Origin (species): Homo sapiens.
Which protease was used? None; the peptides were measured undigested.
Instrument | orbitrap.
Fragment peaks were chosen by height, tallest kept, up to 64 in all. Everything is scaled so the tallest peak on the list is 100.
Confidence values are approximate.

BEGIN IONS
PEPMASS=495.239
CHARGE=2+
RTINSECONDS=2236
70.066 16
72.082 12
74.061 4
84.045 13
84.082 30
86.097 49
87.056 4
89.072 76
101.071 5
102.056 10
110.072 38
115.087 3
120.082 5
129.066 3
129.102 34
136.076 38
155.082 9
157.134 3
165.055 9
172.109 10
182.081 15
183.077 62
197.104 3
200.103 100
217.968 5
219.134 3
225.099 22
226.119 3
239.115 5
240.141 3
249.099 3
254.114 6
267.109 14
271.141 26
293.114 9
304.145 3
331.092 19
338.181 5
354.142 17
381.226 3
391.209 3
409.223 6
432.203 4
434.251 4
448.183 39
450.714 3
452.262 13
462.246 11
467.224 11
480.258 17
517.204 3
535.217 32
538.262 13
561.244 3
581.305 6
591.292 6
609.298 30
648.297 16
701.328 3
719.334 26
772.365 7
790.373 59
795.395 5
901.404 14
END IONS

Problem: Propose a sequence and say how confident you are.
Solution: AQAALSHEY 99%

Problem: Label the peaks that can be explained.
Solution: 84.045 is Imm-E-H2O; 86.097 is Imm-L/I; 101.071 is Imm-Q; 102.056 is Imm-E; 110.072 is Imm-H; 136.076 is Imm-Y; 172.109 is a(2); 182.081 is y(1); 183.077 is b(2)-NH3; 197.104 is internal-SH-CO; 200.103 is b(2); 225.099 is internal-SH; 239.115 is internal-HE-CO; 249.099 is internal-HE-H2O; 254.114 is b(3)-NH3; 267.109 is internal-HE; 271.141 is b(3); 293.114 is y(2)-H2O; 338.181 is internal-LSH; 354.142 is internal-SHE; 448.183 is y(3); 450.714 is y(8)-H2O(2+); 467.224 is internal-LSHE; 517.204 is y(4)-H2O; 535.217 is y(4); 648.297 is y(5); 701.328 is y(6)-H2O; 719.334 is y(6); 772.365 is y(7)-H2O; 790.373 is y(7); 901.404 is y(8)-NH3

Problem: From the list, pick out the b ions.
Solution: b2 and b3.

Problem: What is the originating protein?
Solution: Cyclin-dependent kinase 14 (CDK14, O94921), residues 410 to 418.